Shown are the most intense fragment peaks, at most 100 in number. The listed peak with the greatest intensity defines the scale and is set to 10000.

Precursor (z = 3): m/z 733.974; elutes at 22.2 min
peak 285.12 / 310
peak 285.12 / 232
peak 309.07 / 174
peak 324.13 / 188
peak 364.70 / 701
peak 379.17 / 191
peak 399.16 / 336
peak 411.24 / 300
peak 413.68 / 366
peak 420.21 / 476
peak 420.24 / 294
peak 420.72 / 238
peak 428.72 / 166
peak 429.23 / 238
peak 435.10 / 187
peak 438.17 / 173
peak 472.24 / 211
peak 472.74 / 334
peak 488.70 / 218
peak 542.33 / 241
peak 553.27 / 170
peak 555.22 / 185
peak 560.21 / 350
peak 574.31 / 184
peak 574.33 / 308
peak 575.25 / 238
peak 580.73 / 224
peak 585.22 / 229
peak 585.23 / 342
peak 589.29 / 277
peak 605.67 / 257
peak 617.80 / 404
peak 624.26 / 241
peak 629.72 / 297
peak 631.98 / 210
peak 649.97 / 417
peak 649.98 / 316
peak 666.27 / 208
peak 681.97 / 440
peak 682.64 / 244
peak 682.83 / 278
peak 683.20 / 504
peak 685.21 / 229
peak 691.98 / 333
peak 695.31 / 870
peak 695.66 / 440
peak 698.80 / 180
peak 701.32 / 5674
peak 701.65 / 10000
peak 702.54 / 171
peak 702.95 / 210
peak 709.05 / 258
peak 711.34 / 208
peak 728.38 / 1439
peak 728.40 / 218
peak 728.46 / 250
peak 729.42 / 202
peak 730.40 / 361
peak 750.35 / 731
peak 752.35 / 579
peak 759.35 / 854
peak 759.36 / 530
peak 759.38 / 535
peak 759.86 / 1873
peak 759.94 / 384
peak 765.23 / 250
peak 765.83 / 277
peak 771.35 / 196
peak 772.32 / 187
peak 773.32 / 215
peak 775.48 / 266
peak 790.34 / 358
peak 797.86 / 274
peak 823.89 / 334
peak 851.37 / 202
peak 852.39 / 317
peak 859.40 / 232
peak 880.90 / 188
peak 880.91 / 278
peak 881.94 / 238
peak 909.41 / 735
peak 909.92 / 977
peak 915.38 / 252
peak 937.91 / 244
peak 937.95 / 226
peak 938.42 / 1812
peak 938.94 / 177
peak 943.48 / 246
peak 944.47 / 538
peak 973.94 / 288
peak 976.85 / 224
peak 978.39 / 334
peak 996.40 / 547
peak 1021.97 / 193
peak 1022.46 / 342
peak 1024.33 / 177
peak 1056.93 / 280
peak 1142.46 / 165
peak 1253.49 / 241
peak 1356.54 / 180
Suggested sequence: SS(+79.97)AGGGGEPGEGAYSQPGYHVR
How sure: low
Runners-up: S(+79.97)SAGGGGEPGEGAYSQPGYHVR - low
Same sequence; the site is what is uncertain.
Source protein: Ankyrin repeat domain-containing protein 26 (ANKRD26, Q9UPS8)
Protein positions: 22-43
Protein's organism: Homo sapiens
Neutral mass: 2198.900 Da
Assignments (top candidate):
285.12: b4-H3PO4
364.70: y6^2+
399.16: b6-H3PO4
411.24: y3
420.21: y7-NH3^2+
428.72: y7^2+
472.24: y8^2+
574.31: y4
585.23: b8-H3PO4
589.29: y10^2+
617.80: y11^2+
683.20: b8
701.32: parent-H3PO4^3+
701.65: parent-H3PO4^3+ M+1
728.38: y6
750.35: y14-H2O^2+
759.36: y14^2+
823.89: y15^2+
852.39: y16^2+
880.91: y17^2+
909.41: y18^2+
909.92: y18^2+ M+1
943.48: y8
996.40: b13-H3PO4
1056.93: y21^2+

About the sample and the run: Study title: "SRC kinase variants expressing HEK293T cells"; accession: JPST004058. The sample was prepared from Homo sapiens. Proteolytic enzyme: trypsin.